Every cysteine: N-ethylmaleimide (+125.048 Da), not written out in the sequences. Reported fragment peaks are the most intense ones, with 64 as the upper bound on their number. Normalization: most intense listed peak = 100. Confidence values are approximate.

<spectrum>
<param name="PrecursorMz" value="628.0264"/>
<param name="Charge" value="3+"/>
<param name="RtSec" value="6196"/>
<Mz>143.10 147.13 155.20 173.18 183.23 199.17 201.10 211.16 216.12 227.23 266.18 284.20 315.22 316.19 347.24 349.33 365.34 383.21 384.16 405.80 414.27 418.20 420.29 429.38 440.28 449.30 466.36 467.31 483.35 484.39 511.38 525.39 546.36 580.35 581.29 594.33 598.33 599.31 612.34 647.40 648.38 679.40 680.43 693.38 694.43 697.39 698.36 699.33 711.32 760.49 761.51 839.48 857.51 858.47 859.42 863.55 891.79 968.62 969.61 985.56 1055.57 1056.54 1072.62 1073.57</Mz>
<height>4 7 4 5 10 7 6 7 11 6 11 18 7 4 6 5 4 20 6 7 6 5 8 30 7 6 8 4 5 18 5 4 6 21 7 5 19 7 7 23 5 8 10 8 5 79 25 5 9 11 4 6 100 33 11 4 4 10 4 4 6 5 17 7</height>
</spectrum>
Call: [+42.0106]-LQVTNVLSQPLTQATVK - 80%
Neutral mass: 1881.057 Da
What each peak is: y8 = 857.51, b6 = 697.39, y8 13C = 858.47, y8(2+) = 429.38, b6 13C = 698.36, y6 = 647.40, b5-H2O = 580.35, b3 = 383.21, b5 = 598.33, b2 = 284.20, b4 = 484.39, y10 = 1072.62, b2-H2O = 266.18, y7 = 760.49, b6-NH3 = 680.43, b4-H2O = 466.36, b6-H2O = 679.40, y10 13C = 1073.57, b5 13C = 599.31, b8-H2O(2+) = 440.28, y1 = 147.13, y5 = 546.36, y3 = 347.24, y8-H2O = 839.48, b3 13C = 384.16, b8(2+) = 449.30, y10-NH3 = 1055.57, y4 = 418.20, y6 13C = 648.38, y9 = 985.56, y7 13C = 761.51

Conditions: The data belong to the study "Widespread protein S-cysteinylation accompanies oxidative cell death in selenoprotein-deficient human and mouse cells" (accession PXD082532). Species in the dataset: Homo sapiens and Mus musculus. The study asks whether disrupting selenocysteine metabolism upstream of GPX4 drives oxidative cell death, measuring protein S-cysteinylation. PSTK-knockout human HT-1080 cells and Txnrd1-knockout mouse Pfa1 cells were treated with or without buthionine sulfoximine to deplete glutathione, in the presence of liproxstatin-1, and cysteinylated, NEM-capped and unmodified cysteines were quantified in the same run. Recorded for this sample: extract: in-gel tryptic digest. The protease used was trypsin. Fragmentation: HCD; instrument: Orbitrap Fusion Lumos. The fragment scans are low resolution (about ±0.5 m/z).